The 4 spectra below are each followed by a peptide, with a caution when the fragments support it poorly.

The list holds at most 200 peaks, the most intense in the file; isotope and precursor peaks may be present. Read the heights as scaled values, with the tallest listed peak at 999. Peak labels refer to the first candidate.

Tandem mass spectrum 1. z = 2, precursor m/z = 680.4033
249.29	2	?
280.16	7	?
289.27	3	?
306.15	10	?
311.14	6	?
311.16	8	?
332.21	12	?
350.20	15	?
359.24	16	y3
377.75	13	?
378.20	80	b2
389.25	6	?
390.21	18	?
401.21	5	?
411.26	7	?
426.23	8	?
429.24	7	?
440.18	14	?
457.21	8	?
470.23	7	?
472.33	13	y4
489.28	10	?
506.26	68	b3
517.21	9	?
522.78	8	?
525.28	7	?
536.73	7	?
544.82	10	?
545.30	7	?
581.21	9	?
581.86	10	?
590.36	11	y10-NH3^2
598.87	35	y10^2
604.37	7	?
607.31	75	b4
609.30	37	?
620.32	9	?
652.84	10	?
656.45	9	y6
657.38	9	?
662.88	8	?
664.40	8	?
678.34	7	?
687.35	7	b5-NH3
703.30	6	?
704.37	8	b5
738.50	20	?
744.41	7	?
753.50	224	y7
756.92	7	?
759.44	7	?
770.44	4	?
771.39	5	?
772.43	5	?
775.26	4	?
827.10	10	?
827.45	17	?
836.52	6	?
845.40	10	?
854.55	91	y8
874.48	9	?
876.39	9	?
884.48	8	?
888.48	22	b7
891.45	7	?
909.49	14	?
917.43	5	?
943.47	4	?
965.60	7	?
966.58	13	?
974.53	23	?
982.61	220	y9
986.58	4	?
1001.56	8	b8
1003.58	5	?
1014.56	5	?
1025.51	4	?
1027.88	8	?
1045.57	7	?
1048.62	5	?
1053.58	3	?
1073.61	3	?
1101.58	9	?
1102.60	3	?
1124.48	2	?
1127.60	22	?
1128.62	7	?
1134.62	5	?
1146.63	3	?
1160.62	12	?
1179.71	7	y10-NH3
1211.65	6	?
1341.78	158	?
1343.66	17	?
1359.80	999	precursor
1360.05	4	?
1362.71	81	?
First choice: YK[hydroxyisobutyryl]QTPALIAIR
P(correct): 0.90
Not ruled out: none close
Precursor mass error: -0.1 ppm | Explained intensity: 68% | Organism: Mus musculus

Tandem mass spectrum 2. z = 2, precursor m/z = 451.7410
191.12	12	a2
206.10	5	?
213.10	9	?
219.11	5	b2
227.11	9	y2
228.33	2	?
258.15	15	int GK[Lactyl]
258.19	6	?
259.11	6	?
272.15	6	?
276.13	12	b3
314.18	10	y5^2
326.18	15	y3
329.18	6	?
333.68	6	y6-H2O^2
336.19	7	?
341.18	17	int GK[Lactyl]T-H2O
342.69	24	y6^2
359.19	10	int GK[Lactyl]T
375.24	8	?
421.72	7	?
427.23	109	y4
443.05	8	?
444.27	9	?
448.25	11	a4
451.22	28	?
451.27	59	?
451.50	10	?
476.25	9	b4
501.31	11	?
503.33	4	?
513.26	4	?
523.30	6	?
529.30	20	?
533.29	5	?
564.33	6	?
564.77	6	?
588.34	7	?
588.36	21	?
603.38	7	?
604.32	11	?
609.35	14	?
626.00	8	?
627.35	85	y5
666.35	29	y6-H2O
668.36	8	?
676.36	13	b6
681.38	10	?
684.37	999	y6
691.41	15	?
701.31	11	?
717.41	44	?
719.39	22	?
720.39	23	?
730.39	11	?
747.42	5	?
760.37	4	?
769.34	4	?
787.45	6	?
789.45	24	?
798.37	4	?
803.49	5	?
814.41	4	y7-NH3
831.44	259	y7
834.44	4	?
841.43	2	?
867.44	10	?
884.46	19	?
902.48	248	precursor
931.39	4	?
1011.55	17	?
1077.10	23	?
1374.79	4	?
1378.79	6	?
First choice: AFGK[Lactyl]TVAH
P(correct): 0.90
Not ruled out: none close
Precursor mass error: +1.9 ppm | Explained intensity: 76% | Organism: Mus musculus | Peptide ends: one end was not made by the enzyme

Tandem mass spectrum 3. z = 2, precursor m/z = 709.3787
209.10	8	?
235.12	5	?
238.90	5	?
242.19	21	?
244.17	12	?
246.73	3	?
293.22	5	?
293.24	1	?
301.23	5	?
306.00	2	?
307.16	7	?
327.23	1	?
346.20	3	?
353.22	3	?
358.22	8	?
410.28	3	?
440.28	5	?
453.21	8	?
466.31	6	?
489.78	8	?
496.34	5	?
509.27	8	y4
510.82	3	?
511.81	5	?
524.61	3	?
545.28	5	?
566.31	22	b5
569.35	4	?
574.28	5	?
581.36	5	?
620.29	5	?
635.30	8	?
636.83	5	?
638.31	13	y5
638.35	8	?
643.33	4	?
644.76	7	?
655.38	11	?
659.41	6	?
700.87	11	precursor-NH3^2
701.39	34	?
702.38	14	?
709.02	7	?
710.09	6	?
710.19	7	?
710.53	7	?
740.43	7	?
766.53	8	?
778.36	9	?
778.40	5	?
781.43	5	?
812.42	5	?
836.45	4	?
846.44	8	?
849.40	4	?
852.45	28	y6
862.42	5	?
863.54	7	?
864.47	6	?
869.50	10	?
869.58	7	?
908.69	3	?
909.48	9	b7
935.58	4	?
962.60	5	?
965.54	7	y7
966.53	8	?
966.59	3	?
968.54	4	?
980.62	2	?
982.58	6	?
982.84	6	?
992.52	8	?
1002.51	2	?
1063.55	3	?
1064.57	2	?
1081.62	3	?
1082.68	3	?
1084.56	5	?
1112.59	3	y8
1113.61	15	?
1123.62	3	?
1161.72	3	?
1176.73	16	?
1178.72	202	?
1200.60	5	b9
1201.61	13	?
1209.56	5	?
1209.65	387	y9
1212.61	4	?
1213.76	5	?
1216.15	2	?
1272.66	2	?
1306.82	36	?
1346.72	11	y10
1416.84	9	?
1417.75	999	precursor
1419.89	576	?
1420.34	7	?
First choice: AHPFIK[hydroxyisobutyryl]EYQAK
P(correct): 0.35
Not ruled out: AHPFIKEYQAK[hydroxyisobutyryl] (0.05); none of these (0.60)
The peaks do not settle the modification site.

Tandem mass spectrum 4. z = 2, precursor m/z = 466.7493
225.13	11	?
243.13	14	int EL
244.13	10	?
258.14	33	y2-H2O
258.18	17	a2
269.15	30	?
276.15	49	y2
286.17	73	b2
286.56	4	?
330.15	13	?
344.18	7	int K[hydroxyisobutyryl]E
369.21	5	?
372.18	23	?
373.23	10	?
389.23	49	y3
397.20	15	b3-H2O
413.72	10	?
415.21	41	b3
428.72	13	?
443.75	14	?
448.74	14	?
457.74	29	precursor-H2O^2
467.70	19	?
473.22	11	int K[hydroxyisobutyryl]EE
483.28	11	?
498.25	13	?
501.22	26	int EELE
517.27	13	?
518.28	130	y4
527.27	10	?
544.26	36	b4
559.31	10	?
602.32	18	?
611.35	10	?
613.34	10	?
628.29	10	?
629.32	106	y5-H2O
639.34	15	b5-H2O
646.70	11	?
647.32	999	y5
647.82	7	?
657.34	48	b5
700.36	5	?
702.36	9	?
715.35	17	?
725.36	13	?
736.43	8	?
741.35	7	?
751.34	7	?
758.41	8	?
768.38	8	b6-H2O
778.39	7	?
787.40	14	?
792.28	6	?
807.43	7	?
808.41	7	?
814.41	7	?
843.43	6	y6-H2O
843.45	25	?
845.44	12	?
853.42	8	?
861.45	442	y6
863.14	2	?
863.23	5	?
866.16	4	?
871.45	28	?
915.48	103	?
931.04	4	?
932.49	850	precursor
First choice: AK[hydroxyisobutyryl]EELEK
P(correct): 0.90
Not ruled out: none close
Precursor mass error: -2.3 ppm | Explained intensity: 83% | Organism: Mus musculus

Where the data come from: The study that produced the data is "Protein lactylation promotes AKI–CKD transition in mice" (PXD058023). Species: Mus musculus. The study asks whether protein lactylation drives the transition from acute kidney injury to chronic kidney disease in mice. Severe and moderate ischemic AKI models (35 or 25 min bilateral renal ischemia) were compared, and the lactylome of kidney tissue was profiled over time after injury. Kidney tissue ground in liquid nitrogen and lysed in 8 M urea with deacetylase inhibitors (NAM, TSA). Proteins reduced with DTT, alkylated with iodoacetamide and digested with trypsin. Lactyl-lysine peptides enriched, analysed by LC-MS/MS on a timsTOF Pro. enzyme=trypsin. The instrument used was timsTOF Pro. Note that fragments of known charge are reported as if singly charged.